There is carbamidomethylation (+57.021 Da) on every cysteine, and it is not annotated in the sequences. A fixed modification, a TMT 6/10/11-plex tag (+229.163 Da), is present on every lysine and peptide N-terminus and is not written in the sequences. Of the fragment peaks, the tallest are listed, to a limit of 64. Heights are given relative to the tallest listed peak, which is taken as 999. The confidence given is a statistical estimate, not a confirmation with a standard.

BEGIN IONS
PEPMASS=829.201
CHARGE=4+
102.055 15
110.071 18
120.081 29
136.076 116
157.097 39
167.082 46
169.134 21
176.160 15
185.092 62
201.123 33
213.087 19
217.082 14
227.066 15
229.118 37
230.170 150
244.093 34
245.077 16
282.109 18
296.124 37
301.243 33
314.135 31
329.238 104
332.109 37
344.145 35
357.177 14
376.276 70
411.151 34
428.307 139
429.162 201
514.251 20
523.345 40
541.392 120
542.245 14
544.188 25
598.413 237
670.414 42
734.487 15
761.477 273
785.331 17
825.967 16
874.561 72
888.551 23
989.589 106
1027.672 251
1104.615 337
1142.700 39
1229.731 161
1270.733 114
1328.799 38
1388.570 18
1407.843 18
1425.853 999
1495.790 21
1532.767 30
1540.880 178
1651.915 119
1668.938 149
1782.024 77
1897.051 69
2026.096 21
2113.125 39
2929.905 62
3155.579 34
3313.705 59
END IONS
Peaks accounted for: 376.276 -> y1; 523.345 -> y2; 670.414 -> y3; 1027.672 -> y4; 1142.700 -> y5; 1229.731 -> y6; 1328.799 -> y7; 1425.853 -> y8; 1540.880 -> y9; 1668.938 -> y10; 1782.024 -> y11; 1897.051 -> y12; 2026.096 -> y13; 2113.125 -> y14; 329.238 -> b1; 428.307 -> b2; 541.392 -> b3; 598.413 -> b4; 761.477 -> b5; 874.561 -> b6; 989.589 -> b7; 1104.615 -> b8; 1532.767 -> b12; 1407.843 -> y8-18; 1651.915 -> y10-17; 825.967 -> y10-18(2+); 301.243 -> a1; 157.097 -> int(PS-28); 167.082 -> int(PS-18); 185.092 -> int(PS); 201.123 -> int(LD-28); 213.087 -> int(DP); 217.082 -> int(SE); 227.066 -> int(ED-18); 229.118 -> int(LD); 244.093 -> int(QD); 245.077 -> int(ED); 296.124 -> int(PSE-18); 314.135 -> int(PSE); 332.109 -> int(SED); 344.145 -> int(LDD); 357.177 -> int(DIQ); 429.162 -> int(DPSE); 542.245 -> int(PSEDI); 102.055 -> imm(E); 120.081 -> imm(F); 136.076 -> imm(Y); 230.170 -> cleaved tag
Proposed peptide: VVLGYLDDPSEDIQDPVSDKFFK [near certain, 99%]
Mods: only the fixed ones | Cleavages seen: 22 of 22 | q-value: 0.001 | Protein's organism: Homo sapiens | Observed mass: 3312.775 Da | Residues whose order the peaks leave open: none

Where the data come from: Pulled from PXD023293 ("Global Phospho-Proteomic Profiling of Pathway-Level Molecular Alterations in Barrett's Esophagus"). Origin (species): Homo sapiens. Sample details: material: esophageal biopsy; multiplexed: Barrett's esophagus, paired adjacent normal and non-Barrett's control biopsies. The sample was digested using trypsin. The experiment used Q Exactive HF-X as its mass spectrometer. Fragment peaks have been charge-reduced to 1+ wherever their charge could be determined.